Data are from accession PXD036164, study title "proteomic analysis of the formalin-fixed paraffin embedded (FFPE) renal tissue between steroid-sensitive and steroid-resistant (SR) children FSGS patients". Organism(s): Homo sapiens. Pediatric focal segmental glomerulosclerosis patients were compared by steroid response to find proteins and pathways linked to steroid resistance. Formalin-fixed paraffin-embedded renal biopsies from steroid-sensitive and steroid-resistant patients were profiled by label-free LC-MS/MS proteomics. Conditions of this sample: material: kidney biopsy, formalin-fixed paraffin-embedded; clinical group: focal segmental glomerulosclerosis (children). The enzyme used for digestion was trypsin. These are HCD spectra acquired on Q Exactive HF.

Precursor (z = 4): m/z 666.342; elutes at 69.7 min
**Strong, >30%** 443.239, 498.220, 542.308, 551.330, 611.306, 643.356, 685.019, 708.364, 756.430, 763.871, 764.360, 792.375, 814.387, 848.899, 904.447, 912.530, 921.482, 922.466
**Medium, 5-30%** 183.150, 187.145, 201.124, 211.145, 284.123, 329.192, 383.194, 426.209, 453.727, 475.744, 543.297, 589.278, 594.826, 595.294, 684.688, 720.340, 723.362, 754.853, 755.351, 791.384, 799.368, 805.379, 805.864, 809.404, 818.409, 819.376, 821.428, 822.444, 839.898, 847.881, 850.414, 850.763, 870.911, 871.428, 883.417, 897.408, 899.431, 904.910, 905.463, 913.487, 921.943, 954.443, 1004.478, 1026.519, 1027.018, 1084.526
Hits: {"IPADVDPLTITSSLSSDGVLTVNGPR with a calcium ion in place of two protons (+37.947 Da) (unlocalised)": "high"}
Taxon: Homo sapiens
Identified fragments:
643.356 → y6
498.220 → int. PADVD
814.387 → y16²⁺
756.430 → y7
443.239 → y4
611.306 → b6
542.308 → y5
912.530 → y9
763.871 → y15²⁺
708.364 → b7
284.123 → int. PAD
1027.018 → y20²⁺ 13C
805.864 → y16-NH3²⁺
211.145 → b2
805.379 → y16-H2O²⁺
183.150 → a2
383.194 → int. PADV
720.340 → y14²⁺
329.192 → y3
201.124 → int. SL
1026.519 → y20²⁺
755.351 → y15-NH3²⁺
754.853 → y15-H2O²⁺
426.209 → y4-NH3